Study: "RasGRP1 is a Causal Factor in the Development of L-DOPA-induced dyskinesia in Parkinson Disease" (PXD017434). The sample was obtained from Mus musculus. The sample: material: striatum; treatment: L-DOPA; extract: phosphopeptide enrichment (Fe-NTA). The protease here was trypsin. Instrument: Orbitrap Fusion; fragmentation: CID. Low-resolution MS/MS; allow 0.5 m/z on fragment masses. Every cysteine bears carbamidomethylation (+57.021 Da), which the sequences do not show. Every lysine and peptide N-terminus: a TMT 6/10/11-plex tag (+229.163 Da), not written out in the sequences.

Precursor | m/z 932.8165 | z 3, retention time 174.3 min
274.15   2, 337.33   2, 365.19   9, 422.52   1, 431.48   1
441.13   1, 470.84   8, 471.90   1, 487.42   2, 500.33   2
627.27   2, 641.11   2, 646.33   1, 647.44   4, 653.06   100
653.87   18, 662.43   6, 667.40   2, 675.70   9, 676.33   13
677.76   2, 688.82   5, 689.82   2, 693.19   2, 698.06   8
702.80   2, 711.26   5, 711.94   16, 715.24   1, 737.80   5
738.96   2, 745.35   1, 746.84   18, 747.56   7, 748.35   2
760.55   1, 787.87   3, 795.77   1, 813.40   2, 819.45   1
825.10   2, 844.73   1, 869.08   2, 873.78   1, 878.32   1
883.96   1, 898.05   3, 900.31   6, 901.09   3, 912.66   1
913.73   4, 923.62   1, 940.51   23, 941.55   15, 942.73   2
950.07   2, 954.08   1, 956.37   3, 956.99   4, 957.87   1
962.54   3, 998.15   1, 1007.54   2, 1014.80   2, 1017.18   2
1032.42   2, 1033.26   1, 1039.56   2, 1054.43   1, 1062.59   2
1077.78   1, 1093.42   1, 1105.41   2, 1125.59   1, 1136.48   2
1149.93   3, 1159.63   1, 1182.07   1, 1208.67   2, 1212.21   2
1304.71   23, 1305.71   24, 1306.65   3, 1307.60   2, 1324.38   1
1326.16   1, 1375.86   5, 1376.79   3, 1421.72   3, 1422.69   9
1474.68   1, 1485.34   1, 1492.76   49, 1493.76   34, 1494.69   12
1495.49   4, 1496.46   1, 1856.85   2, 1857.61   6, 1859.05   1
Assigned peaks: 500.33 (y4); 647.44 (y5 +F); 940.51 (y8 +PPV); 470.84 (y8++); 1039.56 (y9 +V); 1304.71 (y12 +PPA); 653.06 (y12++); 1375.86 (y13 +A); 688.82 (y13++); 962.54 (y18++); 487.42 (b3 +SVA); 675.70 (b11++); 1421.72 (b12 +A); 711.26 (b12++); 1492.76 (b13 +A); 913.73 (y18-H3PO4++); 956.37 (b8-H3PO4); 662.43 (b12-H3PO4++); 698.06 (b13-H3PO4++); 737.80 (b13-H2O++); 746.84 (b13++ or b14-H3PO4++); 900.31 (parent-H3PO4+++); 941.55 (y8 13C); 1305.71 (y12 13C); 1376.79 (y13 13C); 1493.76 (b13 13C)
Shortlist:
1) SVATGPMT(+79.97)PQAAAPPAVPPVFPEVR - fairly confident
Elemental formula: C121[13C]4H200N30[15N]O37PS | Theoretical neutral mass: 2795.4284 Da | Bond coverage: 9 of 24 | Residues whose order the peaks leave open: S1-A3, T4-M7, T8-A11, P14-A16, P18-V20, P22-R25